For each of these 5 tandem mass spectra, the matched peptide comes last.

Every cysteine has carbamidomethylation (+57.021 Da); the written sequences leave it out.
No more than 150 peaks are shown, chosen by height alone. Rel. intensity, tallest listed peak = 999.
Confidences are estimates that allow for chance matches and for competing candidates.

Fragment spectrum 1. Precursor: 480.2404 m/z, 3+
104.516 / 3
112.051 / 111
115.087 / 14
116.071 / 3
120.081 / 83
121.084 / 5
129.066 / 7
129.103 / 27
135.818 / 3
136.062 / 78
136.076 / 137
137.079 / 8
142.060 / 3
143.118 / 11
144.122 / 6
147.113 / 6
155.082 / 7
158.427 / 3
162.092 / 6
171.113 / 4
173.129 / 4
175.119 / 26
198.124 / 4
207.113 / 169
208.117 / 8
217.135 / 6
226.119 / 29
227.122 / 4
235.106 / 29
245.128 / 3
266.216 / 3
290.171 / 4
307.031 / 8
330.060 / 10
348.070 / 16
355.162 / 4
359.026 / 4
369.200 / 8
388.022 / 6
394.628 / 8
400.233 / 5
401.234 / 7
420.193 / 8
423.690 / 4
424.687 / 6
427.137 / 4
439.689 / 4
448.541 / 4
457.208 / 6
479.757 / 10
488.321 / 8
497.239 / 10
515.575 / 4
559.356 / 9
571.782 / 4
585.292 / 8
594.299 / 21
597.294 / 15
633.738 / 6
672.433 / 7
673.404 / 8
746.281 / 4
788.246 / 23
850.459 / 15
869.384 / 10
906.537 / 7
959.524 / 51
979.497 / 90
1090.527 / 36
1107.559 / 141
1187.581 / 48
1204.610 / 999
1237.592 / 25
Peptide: AYPQEAAEFTRR (very likely)
Explained peaks: 120.081: immonium F; 121.084: immonium F iso1; 136.076: immonium Y; 137.079: immonium Y iso1; 175.119: y1; 198.124: internal PQ-CO; 207.113: a2; 208.117: a2 iso1; 226.119: internal PQ; 227.122: internal PQ iso1; 235.106: b2; 290.171: y4^2+; 355.162: internal PQE; 497.239: internal PQEAA; 594.299: y10-NH3^2+; 850.459: y7; 979.497: y8; 1090.527: y9-NH3; 1107.559: y9; 1187.581: y10-NH3; 1204.610: y10

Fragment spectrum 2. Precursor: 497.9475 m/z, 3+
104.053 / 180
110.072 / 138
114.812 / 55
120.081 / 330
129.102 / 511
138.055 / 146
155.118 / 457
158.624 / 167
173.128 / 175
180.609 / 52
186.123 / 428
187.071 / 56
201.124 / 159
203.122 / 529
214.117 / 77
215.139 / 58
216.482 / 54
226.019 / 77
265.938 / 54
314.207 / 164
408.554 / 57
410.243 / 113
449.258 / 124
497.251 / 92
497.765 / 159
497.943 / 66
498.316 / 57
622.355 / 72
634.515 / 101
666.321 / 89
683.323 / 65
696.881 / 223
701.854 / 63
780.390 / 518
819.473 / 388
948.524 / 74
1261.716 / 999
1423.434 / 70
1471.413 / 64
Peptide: VMSLLEPTKKMSK (very likely)
Explained peaks: 104.053: immonium M; 129.102: y1-H2O; 203.122: a2; 314.207: internal SLL; 410.243: y7^2+; 497.943: parent^3+; 622.355: y11-H2O^2+; 696.881: y12^2+; 819.473: y7; 948.524: y8; 1261.716: y11

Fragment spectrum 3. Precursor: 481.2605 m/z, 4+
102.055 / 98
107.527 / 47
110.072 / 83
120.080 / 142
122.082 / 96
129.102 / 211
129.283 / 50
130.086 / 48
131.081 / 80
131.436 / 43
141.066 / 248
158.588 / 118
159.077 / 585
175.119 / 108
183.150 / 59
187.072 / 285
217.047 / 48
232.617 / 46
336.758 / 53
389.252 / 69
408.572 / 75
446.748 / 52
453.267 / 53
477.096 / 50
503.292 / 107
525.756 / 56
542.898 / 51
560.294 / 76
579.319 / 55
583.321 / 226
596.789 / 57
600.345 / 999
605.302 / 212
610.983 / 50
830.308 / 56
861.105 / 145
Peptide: GEADNGRKGPLNLPNLTR (very likely)
Explained peaks: 102.055: immonium E; 159.077: a2; 175.119: y1; 187.072: b2; 389.252: y3; 503.292: y4; 579.319: y16^3+; 583.321: y5-NH3; 596.789: b12-NH3^2+; 600.345: y5; 605.302: b12^2+

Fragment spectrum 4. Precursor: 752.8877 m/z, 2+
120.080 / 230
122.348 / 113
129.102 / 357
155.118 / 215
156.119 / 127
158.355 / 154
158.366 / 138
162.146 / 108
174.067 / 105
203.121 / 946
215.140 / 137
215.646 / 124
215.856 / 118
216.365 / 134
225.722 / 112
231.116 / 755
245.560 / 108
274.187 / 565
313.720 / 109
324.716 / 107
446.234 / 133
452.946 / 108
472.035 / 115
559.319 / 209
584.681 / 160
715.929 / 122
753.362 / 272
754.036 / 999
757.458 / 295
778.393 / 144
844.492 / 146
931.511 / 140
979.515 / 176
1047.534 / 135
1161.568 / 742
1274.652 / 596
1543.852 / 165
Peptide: VMIDDSSVVIGDVR (near certain)
Explained peaks: 203.121: a2; 231.116: b2; 274.187: y2; 446.234: y4; 559.319: y5; 757.458: y7; 844.492: y8; 931.511: y9; 1161.568: y11; 1274.652: y12

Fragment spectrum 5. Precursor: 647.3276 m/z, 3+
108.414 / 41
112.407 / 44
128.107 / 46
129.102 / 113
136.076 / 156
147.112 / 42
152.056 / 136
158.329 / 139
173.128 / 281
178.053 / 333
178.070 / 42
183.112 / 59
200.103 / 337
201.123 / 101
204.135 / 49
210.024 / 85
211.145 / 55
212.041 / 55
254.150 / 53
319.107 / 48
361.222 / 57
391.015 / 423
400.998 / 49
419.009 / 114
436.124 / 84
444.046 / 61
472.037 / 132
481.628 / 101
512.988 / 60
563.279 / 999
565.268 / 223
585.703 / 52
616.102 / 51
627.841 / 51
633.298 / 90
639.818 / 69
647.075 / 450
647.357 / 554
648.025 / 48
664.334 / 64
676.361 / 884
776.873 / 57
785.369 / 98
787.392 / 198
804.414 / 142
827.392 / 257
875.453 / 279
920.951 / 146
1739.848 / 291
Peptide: VTAVEAKEDGIYVTMEGK (near certain)
Explained peaks: 129.102: y1-H2O; 136.076: immonium Y; 147.112: y1; 173.128: a2; 183.112: b2-H2O; 201.123: b2; 204.135: y2; 254.150: b3-H2O; 565.268: y5; 664.334: y6; 776.873: y14-NH3^2+; 785.369: y14^2+; 804.414: b15^2+; 827.392: y7; 920.951: y17^2+; 1739.848: y16

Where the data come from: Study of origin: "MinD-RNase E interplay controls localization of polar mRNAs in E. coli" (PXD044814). The sample is from Escherichia coli. Digestion: trypsin. What were the spectra measured on? Q Exactive Plus. Fragments with a clear isotope pattern were recalculated as singly charged ions.